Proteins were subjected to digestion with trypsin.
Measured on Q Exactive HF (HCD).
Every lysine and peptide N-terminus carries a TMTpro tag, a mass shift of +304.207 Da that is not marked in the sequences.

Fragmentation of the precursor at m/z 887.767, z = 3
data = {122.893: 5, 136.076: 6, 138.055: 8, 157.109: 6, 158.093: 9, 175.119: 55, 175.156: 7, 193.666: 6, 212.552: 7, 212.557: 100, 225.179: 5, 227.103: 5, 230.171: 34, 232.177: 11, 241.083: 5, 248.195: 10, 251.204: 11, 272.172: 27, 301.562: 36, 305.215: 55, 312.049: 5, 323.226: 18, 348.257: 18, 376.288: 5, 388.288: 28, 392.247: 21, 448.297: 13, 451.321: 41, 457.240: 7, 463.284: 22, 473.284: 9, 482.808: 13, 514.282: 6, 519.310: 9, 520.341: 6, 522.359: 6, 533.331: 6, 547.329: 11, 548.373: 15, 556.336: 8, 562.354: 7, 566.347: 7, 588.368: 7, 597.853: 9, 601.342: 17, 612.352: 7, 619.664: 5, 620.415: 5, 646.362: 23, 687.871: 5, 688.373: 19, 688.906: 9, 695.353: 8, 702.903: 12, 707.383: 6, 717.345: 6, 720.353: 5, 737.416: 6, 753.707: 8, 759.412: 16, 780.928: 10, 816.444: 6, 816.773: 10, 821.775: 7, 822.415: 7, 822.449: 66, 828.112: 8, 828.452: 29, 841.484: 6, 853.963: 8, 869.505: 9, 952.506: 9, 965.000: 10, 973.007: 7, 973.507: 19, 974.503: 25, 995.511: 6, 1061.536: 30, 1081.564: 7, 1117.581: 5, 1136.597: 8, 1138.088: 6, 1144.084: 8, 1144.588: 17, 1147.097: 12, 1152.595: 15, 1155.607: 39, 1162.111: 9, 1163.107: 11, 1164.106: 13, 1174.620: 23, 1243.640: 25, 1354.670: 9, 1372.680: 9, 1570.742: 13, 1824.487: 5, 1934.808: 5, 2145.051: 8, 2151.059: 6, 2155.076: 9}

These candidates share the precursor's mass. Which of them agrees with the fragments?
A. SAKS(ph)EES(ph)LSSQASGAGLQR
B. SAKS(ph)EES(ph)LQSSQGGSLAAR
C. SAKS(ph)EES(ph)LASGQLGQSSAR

A

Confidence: 99%
Annotation:
whole tag	305.215
y(1)	175.119
y(11)	1061.536
y(10)	974.503
y(13)-H3PO4	1243.640
y(12)	1174.620
b(2)	463.284
b(1)	392.247
y(7)	688.373
y(6)	601.342
y(8)	759.412
b(3)++	448.297
b(4)-H3PO4++	482.808
b(5)-H3PO4++	547.329
y(14)-H3PO4	1372.680
y(4)	473.284
y(1)-NH3	158.093
b(7)-H3PO4++	695.353
y(1)-H2O	157.109